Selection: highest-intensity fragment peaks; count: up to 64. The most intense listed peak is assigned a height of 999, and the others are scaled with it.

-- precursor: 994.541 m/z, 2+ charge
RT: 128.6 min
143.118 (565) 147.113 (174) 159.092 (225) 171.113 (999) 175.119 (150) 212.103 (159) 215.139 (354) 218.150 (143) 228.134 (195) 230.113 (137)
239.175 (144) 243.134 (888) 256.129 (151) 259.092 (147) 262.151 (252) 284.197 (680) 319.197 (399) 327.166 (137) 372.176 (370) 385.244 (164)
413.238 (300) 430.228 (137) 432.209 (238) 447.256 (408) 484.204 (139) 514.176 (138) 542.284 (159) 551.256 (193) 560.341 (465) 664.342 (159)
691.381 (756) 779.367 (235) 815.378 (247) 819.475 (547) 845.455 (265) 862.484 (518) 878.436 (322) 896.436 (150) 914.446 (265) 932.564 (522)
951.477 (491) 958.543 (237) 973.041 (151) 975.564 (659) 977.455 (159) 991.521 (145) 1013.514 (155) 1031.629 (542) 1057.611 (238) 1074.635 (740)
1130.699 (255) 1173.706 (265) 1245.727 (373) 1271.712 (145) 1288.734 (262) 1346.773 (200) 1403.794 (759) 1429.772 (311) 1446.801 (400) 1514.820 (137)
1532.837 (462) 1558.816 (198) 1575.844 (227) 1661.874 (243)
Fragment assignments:
m/z 143.118: a2
m/z 147.113: y1
m/z 171.113: b2
m/z 212.103: internal QT-H2O
m/z 215.139: internal LE-CO
m/z 218.150: y2
m/z 230.113: internal QT
m/z 243.134: internal LE
m/z 259.092: internal EE
m/z 284.197: b3
m/z 319.197: y3
m/z 372.176: internal LEE
m/z 385.244: a4
m/z 413.238: b4
m/z 430.228: y4-NH3
m/z 447.256: y4
m/z 542.284: b5
m/z 560.341: y5
m/z 691.381: y6
m/z 815.378: b8
m/z 845.455: y7-NH3
m/z 862.484: y7
m/z 896.436: b9-H2O
m/z 914.446: b9
m/z 958.543: y8-NH3
m/z 975.564: y8
m/z 1013.514: b10
m/z 1057.611: y9-NH3
m/z 1074.635: y9
m/z 1173.706: y10
m/z 1271.712: y11-NH3
m/z 1288.734: y11
m/z 1429.772: y13-NH3
m/z 1446.801: y13
m/z 1558.816: y14-NH3
m/z 1575.844: y14
Best hit: AVLEEGTDVVIK(+43.01)MLQTAK
Confidence: fairly confident
Modifications: carbamylation on K12; Explained intensity: 62%; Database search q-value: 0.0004; Source protein: Isoleucine--tRNA ligase, mitochondrial (IARS2, Q9NSE4); Protein positions: 434-451; Protein's organism: Homo sapiens

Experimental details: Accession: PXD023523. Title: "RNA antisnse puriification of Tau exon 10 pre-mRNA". Source organism: Homo sapiens. Sample conditions: strain: SH-SY5Y; material: cells; genotype: stably expressing Tau minigene; treatment: Tau minigene pre-mRNA probe pull-down; extract: RNA antisense purification after UV crosslinking. Peptides were generated by digestion with trypsin. Run on Q Exactive HF, fragmented with HCD.